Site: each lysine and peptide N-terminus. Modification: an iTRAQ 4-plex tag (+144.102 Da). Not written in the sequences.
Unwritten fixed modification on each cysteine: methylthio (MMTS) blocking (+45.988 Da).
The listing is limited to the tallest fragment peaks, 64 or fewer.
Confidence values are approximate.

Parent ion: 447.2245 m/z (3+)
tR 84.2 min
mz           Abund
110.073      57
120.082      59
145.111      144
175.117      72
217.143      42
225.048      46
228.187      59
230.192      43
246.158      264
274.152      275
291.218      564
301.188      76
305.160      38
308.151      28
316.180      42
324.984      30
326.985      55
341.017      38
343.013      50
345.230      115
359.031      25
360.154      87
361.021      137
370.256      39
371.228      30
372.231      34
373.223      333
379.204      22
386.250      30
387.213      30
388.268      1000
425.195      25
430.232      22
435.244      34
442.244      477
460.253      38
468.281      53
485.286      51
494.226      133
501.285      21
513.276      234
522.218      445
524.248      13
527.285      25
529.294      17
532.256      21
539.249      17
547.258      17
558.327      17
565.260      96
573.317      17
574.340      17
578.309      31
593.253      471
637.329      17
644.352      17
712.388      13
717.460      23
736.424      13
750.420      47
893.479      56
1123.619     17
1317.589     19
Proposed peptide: EVCAPFDPK
Confidence: 99%
Next best: none found
Modifications: only the fixed ones
Elemental formula: C54[13C]6H94N12[15N]2O16S2
Calculated monoisotopic mass: 1338.6556 Da
Error: -2.9 ppm
Explained intensity: 64%
Bond coverage: 6 of 8
Order not shown by the fragments: P5-D7
Marked peaks:
120.082,Imm-F
145.111,intact tag
246.158,a1
274.152,b1
291.218,y1
345.230,a2
360.154,internal PFD
370.256,y2-18
373.223,b2
388.268,y2
485.286,y3-18
494.226,a3
522.218,b3
565.260,a4
593.253,b4

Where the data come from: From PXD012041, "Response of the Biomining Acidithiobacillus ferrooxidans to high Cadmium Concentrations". The sample was prepared from Acidithiobacillus ferrooxidans ATCC 53993. Sample details: strain: ATCC 53993; material: cells; itraq mix: control (114), adapted to 100 mM CdSO4 (115), 60 min shock in 75 mM CdSO4 (116). Proteolysis was carried out with trypsin. MS/MS acquired on TripleTOF 5600.